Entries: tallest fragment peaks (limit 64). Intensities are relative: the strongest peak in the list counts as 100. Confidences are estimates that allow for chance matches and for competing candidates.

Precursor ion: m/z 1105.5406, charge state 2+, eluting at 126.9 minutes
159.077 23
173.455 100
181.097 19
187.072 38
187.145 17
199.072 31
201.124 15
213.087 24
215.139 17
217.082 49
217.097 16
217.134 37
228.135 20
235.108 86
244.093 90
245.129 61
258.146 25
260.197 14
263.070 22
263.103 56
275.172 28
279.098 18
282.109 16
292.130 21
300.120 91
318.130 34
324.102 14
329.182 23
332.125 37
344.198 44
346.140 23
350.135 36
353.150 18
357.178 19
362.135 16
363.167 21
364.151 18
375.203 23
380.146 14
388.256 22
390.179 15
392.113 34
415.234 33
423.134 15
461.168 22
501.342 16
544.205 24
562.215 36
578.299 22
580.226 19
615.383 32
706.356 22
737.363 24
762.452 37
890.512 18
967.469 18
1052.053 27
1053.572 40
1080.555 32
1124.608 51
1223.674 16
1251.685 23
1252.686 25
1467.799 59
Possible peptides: {"DFSETYPFVAYQFNLLQK": "99%"}
Modified residues: none | Chemical formula: C106H148N22O30 | Matched intensity: 50% | Cleavages seen: 13 of 17 | Protein match: ATP--cob(I)alamin adenosyltransferase (HMPREF0397_1337, D5RDQ2) | Protein positions: 387-404 | Protein's organism: Fusobacterium nucleatum
Explained peaks: 235.108 [a2]; 258.146 [y2-NH3]; 263.103 [b2]; 275.172 [y2]; 300.120 [int. SET-H2O]; 318.130 [int. SET]; 332.125 [b3-H2O]; 344.198 [int. PFV]; 346.140 [int. FSE-H2O]; 350.135 [b3]; 363.167 [int. AYQ]; 364.151 [int. FSE]; 375.203 [int. FNL]; 388.256 [y3]; 390.179 [int. QFN]; 415.234 [int. PFVA]; 461.168 [b4-H2O]; 501.342 [y4]; 562.215 [b5-H2O]; 578.299 [int. PFVAY]; 580.226 [b5]; 615.383 [y5]; 706.356 [int. PFVAYQ]; 762.452 [y6]; 890.512 [y7]; 1053.572 [y8]; 1124.608 [y9]; 1223.674 [y10]; 1467.799 [y12]

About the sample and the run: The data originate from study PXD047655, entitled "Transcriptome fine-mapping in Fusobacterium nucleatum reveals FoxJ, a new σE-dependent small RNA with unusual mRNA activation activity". Taxonomy: Fusobacterium nucleatum subsp. nucleatum ATCC 23726. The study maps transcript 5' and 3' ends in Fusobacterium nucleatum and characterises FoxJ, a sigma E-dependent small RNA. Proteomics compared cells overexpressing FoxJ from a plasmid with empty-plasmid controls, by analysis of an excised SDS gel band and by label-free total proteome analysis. The sample: strain: ATCC 23726; material: cells; genome: NZ_CP028109.1. Proteins were proteolysed with trypsin. MS/MS on Orbitrap Fusion, fragmentation by HCD.